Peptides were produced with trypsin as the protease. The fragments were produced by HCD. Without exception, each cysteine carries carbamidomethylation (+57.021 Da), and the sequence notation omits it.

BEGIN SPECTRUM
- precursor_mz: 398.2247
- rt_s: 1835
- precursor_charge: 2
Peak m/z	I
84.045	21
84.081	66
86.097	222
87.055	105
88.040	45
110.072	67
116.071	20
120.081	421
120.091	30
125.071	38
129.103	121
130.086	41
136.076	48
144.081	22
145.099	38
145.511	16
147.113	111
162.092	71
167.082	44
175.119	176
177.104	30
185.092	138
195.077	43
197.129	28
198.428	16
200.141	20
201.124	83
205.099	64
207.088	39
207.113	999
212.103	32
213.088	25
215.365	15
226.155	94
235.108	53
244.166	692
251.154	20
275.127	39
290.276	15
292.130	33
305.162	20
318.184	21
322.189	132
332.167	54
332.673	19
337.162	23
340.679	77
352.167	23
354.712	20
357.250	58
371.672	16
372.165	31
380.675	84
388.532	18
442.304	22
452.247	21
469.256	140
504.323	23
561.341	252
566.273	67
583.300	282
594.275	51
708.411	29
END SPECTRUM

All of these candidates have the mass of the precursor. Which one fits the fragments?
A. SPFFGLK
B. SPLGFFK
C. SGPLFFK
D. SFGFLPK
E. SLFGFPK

Option D: SFGFLPK. b and y ion matches: 4 for A, 4 for B, 3 for C, 9 for D and 5 for E.

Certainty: firm
What each peak is: a2+ = 207.113, y2+ = 244.166, immonium F = 120.081, y5+ = 561.341, immonium L/I = 86.097, y1-H2O+ = 129.103, y1+ = 147.113, y2-H2O+ = 226.155, immonium K-NH3 = 84.081, internal FG = 205.099, y3+ = 357.250, b2+ = 235.108, y1-NH3+ = 130.086, b3+ = 292.130, internal FG-CO = 177.104, y6+ = 708.411, internal FGF = 352.167, y4+ = 504.323, internal GFL = 318.184, y6++ = 354.712